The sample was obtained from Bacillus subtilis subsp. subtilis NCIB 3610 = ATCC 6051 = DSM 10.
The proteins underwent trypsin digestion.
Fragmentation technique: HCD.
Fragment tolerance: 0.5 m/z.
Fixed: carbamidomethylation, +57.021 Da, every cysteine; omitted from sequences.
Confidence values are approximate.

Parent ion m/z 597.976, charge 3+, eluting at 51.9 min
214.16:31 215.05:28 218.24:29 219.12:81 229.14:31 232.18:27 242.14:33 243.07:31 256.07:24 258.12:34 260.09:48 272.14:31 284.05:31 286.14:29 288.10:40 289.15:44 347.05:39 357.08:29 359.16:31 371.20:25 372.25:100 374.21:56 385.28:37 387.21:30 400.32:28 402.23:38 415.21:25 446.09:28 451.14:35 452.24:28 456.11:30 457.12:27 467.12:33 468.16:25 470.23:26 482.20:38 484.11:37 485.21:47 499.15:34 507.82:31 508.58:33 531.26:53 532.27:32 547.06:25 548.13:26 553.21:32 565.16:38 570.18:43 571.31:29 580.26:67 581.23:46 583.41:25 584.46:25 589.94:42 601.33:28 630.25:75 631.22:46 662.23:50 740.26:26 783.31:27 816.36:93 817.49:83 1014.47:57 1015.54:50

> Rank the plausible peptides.
FASVCVNPTWVELAAK
How sure: secure, 99%

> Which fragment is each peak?
y7 at 816.36 | b2 at 219.12 | y6 at 630.25 | y9 at 1014.47 | y5 at 531.26 | y3 at 289.15 | b3-H2O at 288.10 | y4 at 402.23 | b5 at 565.16 | y9^2+ at 507.82 | y2 at 218.24

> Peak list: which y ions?
y2, y3, y4, y5, y6, y7 and y9.

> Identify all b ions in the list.
b2 and b5.